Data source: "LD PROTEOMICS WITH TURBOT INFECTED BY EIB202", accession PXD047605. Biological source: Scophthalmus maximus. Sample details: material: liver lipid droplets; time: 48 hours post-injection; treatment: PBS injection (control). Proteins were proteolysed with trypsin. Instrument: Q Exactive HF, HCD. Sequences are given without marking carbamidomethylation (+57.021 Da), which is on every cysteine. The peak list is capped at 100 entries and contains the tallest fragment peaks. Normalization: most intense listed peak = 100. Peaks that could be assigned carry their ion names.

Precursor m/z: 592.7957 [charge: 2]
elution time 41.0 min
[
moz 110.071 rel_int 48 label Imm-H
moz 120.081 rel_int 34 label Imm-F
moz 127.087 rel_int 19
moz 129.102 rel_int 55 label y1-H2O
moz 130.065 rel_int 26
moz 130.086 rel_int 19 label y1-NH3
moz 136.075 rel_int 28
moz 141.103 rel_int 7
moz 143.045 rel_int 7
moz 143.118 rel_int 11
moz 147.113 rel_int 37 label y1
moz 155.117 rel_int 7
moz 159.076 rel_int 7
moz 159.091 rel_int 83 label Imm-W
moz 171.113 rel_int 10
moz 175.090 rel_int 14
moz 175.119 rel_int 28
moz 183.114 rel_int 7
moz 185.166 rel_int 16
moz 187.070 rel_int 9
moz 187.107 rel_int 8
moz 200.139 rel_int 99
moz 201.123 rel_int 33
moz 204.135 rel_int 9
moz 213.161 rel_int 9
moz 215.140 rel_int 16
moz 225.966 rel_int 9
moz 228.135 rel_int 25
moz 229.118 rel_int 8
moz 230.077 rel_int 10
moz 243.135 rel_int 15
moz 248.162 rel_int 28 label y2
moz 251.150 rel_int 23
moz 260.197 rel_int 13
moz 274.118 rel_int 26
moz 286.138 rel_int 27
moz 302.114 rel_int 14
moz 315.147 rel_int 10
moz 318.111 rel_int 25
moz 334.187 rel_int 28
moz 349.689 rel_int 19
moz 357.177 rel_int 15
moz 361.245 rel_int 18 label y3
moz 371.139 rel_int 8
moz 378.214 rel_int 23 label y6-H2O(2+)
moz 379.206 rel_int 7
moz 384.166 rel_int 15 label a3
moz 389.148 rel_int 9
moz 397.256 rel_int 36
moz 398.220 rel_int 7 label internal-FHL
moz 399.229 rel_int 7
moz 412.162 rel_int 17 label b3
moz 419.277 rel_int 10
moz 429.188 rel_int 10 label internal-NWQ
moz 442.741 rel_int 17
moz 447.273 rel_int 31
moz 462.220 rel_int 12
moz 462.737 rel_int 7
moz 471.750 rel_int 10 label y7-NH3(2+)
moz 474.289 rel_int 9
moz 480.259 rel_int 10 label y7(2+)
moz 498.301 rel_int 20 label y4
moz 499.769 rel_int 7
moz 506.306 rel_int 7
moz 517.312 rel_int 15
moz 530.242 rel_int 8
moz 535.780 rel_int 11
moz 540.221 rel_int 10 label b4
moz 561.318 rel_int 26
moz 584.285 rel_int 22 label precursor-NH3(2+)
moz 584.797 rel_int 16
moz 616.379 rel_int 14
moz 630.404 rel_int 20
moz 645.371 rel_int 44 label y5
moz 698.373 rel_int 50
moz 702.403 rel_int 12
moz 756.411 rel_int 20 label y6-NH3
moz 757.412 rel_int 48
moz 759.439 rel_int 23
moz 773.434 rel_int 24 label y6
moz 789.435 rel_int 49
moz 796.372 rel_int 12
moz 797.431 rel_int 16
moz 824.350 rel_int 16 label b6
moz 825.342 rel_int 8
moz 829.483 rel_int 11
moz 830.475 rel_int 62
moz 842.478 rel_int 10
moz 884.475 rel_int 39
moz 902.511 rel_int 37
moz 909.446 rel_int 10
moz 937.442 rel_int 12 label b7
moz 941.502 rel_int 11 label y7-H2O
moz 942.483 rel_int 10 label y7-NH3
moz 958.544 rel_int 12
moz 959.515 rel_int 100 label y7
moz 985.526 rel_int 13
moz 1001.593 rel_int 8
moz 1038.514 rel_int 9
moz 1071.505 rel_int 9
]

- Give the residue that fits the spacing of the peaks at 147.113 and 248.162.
  The gap is 101.049, which matches threonine (T), residue mass 101.048.

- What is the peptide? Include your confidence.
  (pyro)-QNWQFHLTK, near certain

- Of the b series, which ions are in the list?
  b3, b4, b6 and b7.